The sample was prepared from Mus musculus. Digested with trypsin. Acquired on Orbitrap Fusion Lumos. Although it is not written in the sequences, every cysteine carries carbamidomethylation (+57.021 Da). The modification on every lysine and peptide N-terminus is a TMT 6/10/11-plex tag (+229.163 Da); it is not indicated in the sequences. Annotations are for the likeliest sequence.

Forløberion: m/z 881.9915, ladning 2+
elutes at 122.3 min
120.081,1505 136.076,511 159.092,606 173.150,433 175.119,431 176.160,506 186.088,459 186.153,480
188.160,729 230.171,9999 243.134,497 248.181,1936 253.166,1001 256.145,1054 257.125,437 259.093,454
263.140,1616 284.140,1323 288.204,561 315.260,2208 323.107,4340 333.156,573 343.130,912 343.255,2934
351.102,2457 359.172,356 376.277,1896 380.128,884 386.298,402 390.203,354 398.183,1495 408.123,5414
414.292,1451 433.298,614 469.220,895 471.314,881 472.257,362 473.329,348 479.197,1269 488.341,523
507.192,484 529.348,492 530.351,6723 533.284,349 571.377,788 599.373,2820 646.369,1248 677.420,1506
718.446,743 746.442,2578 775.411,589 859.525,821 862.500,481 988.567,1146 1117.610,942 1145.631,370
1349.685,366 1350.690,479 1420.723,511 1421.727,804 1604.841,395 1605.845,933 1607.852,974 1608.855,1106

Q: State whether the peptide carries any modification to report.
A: No, none.

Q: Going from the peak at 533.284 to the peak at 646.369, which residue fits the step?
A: Between the peaks lies a gap of 113.085, matching leucine or isoleucine (L/I), for which the residue mass is 113.084.

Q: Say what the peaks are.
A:
mz,ion
230.171,tag ion
343.255,b(1)
599.373,b(4)
746.442,b(5)
315.260,a(1)
263.140,y(2)
120.081,imm F
414.292,b(2)
646.369,y(5)
988.567,b(7)
1117.610,b(8)
471.314,b(3)
859.525,b(6)
1421.727,y(12) 13C
571.377,a(4)
718.446,a(5)
775.411,y(6)
333.156,internal GQF
1420.723,y(12)
1350.690,y(11) 13C
257.125,internal AGQ
386.298,a(2)
1349.685,y(11)
359.172,y(3)-H2O
390.203,internal FLE
533.284,y(4)

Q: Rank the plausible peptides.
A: LAGQFLEELRNPF (99%)

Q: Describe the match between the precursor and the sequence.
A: The theoretical m/z is 881.9881, which gives an error of +3.8 ppm.

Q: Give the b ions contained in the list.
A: b1, b2, b3, b4, b5, b6, b7 and b8.